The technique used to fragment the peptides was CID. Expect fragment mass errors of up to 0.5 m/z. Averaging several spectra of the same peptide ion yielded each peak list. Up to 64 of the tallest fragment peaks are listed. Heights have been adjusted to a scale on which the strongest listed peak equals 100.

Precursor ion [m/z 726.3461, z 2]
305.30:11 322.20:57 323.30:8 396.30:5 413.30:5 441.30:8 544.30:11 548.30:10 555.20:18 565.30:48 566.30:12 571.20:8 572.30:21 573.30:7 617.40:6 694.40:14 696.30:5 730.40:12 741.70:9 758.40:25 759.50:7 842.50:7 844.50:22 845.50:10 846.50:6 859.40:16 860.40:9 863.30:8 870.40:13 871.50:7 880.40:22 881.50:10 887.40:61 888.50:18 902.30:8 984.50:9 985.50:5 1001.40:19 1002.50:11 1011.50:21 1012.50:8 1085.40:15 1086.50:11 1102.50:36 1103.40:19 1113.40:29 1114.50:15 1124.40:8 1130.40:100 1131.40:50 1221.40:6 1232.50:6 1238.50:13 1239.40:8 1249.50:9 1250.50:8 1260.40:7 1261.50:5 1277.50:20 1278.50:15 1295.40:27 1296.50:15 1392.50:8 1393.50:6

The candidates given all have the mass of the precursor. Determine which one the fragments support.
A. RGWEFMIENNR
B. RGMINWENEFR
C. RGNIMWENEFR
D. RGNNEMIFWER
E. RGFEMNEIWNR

(C)

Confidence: 99%
Peak labels:
322.20 → y2
413.30 → a4
441.30 → b4
544.30 → a5
548.30 → y4-NH3
555.20 → b5-NH3
565.30 → y4
566.30 → y4 13C
572.30 → b5
573.30 → b5 13C
694.40 → y5
730.40 → a6
758.40 → b6
759.50 → b6 13C
859.40 → a7
870.40 → b7-NH3
871.50 → b7-NH3 13C
880.40 → y6
881.50 → y6 13C
887.40 → b7
888.50 → b7 13C
984.50 → b8-NH3
985.50 → b8-NH3 13C
1001.40 → b8
1002.50 → b8 13C
1011.50 → y7
1012.50 → y7 13C
1102.50 → a9
1113.40 → b9-NH3
1114.50 → b9-NH3 13C
1124.40 → y8
1130.40 → b9
1131.40 → b9 13C
1238.50 → y9
1239.40 → y9 13C
1277.50 → b10
1278.50 → b10 13C